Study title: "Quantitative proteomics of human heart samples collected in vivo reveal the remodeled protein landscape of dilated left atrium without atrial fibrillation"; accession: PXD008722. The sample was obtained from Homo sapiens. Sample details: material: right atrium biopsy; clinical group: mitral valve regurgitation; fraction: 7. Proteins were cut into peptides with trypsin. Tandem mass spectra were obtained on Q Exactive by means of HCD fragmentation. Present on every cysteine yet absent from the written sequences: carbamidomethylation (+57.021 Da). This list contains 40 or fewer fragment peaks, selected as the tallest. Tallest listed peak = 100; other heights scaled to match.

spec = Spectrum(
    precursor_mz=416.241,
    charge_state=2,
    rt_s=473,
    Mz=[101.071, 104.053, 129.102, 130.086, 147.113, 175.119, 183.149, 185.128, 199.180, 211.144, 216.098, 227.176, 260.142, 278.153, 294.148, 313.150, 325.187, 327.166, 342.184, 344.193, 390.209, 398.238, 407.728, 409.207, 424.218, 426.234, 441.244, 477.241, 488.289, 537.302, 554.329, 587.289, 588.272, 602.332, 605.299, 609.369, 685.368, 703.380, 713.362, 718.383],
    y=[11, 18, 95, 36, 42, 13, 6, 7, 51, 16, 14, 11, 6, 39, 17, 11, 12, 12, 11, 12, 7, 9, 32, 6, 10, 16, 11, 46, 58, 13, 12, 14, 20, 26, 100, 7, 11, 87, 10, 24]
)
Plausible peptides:
1. KTNPLMK [0.99]
PTMs: none | Chemical formula: C36H66N10O10S | Cleavages seen: 6 of 6 | Protein: Cytochrome b (MT-CYB, P00156) | Organism: Homo sapiens | Measured neutral mass: 830.467 Da | Residues the ladder does not order: none
Annotated peaks:
* 147.113 = y1
* 278.153 = y2
* 488.289 = y4
* 602.332 = y5
* 703.380 = y6
* 344.193 = b3
* 441.244 = b4
* 554.329 = b5
* 685.368 = b6
* 129.102 = y1-H2O
* 130.086 = y1-NH3
* 260.142 = y2-H2O
* 327.166 = b3-NH3
* 424.218 = b4-NH3
* 537.302 = b5-NH3
* 407.728 = precursor-NH3++
* 183.149 = internal-PL-CO
* 211.144 = internal-PL
* 216.098 = internal-TN
* 313.150 = internal-TNP
* 325.187 = internal-NPL
* 342.184 = internal-PLM
* 426.234 = internal-TNPL
* 104.053 = imm(M)